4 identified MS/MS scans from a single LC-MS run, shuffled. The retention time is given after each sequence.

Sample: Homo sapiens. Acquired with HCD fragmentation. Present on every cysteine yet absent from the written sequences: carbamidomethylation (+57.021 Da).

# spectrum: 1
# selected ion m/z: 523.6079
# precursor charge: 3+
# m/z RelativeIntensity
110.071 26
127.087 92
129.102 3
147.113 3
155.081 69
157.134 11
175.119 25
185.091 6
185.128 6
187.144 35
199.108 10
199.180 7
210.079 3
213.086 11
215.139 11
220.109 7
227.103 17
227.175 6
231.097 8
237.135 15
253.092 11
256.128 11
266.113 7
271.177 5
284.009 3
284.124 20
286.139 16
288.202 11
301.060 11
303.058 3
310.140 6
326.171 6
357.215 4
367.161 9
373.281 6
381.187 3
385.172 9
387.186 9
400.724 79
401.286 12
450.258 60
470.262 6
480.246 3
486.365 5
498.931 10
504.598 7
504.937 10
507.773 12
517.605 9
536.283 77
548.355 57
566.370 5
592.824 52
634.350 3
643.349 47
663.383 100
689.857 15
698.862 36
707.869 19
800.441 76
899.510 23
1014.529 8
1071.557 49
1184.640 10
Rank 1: GPETLGDVHDFLLR, confident
Fragment assignments: 663.383 is y5 | 127.087 is a2 | 400.724 is y6²⁺ | 536.283 is y9²⁺ | 800.441 is y6 | 155.081 is b2 | 450.258 is y7²⁺ | 548.355 is y4 | 592.824 is y10²⁺ | 1071.557 is y9 | 643.349 is y11²⁺ | 698.862 is y12-H2O²⁺ | 187.144 is int(TL-CO) | 110.071 is imm(H) | 175.119 is y1 | 899.510 is y7 | 284.124 is b3 | 707.869 is y12²⁺ | 227.103 is int(PE) | 286.139 is int(LGD) | 237.135 is int(VH) | 507.773 is y8²⁺ | 401.286 is y3 | 288.202 is y2 | 253.092 is int(HD) | 256.128 is a3 | 213.086 is int(ET-H2O) | 215.139 is int(TL) | 199.108 is int(PE-CO) | 1184.640 is y10 | 504.937 is y13³⁺ M+1 | 517.605 is precursor-H2O³⁺ | 367.161 is b4-H2O | 385.172 is b4 | 387.186 is int(TLGD) | 1014.529 is y8 | 231.097 is int(ET) | 199.180 is int(LL-CO) | 504.598 is y13³⁺ | 266.113 is b3-H2O | 227.175 is int(LL) | 271.177 is y2-NH3 | 480.246 is b5-H2O
Retention time: 49.9 min

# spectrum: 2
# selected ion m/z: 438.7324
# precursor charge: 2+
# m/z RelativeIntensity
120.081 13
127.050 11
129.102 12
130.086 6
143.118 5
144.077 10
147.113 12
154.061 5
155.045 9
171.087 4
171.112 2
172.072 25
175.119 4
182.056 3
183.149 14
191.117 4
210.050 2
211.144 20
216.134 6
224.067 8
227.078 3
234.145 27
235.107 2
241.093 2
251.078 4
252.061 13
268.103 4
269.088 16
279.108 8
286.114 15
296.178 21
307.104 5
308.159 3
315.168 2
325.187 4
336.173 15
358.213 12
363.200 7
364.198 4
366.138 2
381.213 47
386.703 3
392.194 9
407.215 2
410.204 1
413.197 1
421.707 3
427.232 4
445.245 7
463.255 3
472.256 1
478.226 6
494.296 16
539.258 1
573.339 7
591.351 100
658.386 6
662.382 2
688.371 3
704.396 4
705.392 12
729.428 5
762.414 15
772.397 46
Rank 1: NGNPLFSK, confident
Fragment assignments: 591.351 is y5 | 381.213 is y3 | 234.145 is y2 | 172.072 is b2 | 296.178 is y5²⁺ | 211.144 is int(PL) | 269.088 is b3-NH3 | 494.296 is y4 | 286.114 is b3 | 762.414 is y7 | 183.149 is int(PL-CO) | 120.081 is imm(F) | 358.213 is int(PLF) | 705.392 is y6 | 129.102 is y1-H2O | 147.113 is y1 | 144.077 is a2 | 155.045 is b2-NH3 | 445.245 is int(PLFS) | 573.339 is y5-H2O | 363.200 is y3-H2O | 130.086 is y1-NH3 | 216.134 is y2-H2O | 154.061 is b2-H2O | 268.103 is b3-H2O | 325.187 is int(NPL) | 688.371 is y6-NH3 | 366.138 is b4-NH3 | 235.107 is int(FS) | 472.256 is int(NPLF)
Retention time: 38.0 min

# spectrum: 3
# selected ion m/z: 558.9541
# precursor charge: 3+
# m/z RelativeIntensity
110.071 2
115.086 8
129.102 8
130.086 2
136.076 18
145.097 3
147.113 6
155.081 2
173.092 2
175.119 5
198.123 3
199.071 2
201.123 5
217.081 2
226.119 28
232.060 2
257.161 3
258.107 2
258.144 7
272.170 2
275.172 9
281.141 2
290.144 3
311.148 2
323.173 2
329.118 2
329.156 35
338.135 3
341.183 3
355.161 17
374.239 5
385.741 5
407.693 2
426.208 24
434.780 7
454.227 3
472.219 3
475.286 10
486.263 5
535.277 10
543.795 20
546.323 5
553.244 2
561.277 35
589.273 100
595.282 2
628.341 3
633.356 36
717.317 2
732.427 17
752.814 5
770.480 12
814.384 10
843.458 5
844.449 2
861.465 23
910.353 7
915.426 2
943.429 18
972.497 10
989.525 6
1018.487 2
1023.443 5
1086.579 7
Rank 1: RGDPYPQEVSATVQK, confident
Fragment assignments: 589.273 is b5 | 633.356 is y6 | 561.277 is a5 | 329.156 is b3 | 226.119 is int(PQ) | 426.208 is b4 | 861.465 is y8 | 543.795 is y10²⁺ | 136.076 is imm(Y) | 943.429 is b8 | 732.427 is y7 | 355.161 is int(PQE) | 535.277 is y10-NH3²⁺ | 475.286 is y4 | 972.497 is y9-NH3 | 814.384 is b7 | 275.172 is y2 | 129.102 is y1-H2O | 1086.579 is y10 | 258.144 is y2-NH3 | 989.525 is y9 | 147.113 is y1 | 374.239 is y3 | 546.323 is y5 | 843.458 is y8-H2O | 201.123 is int(TV) | 486.263 is y9-H2O²⁺ | 198.123 is int(PQ-CO) | 145.097 is int(AT-CO) | 257.161 is y2-H2O | 454.227 is int(PQEV) | 472.219 is b8²⁺ | 130.086 is y1-NH3 | 173.092 is int(AT) | 915.426 is a8 | 407.693 is b7²⁺ | 844.449 is y8-NH3 | 155.081 is int(AT-H2O) | 311.148 is b3-H2O | 258.107 is int(QE)
Retention time: 32.2 min

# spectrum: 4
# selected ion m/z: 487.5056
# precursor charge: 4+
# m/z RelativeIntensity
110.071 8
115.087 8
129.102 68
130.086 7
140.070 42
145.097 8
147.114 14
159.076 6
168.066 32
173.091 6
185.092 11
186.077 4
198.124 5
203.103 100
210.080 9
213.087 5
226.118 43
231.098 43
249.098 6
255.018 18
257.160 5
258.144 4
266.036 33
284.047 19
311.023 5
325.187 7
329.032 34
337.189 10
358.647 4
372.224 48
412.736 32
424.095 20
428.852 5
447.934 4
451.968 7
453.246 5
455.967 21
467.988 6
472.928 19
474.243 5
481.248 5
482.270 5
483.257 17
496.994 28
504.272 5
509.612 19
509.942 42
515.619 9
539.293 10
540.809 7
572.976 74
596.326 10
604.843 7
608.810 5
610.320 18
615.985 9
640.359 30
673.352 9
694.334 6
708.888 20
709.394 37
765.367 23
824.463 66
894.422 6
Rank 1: TETAQHAQGAKPQVQPQK, confident
Fragment assignments: 203.103 is a2 | 572.976 is y16³⁺ | 129.102 is y1-H2O | 824.463 is y7 | 372.224 is y3 | 226.118 is int(PQ) | 231.098 is b2 | 412.736 is y7²⁺ | 640.359 is y12²⁺ | 708.888 is y13²⁺ | 472.928 is y13³⁺ | 147.114 is y1 | 596.326 is y11-NH3²⁺ | 539.293 is y15³⁺ | 615.985 is y17³⁺ | 515.619 is y14³⁺ | 145.097 is int(TA-CO) | 110.071 is imm(H) | 130.086 is y1-NH3 | 604.843 is y11²⁺ | 325.187 is int(PQV) | 540.809 is y10²⁺ | 173.091 is int(TA) | 453.246 is int(PQVQ) | 482.270 is y4-H2O | 213.087 is b2-H2O | 198.124 is int(PQ-CO) | 257.160 is y2-H2O | 258.144 is y2-NH3
Retention time: 20.0 min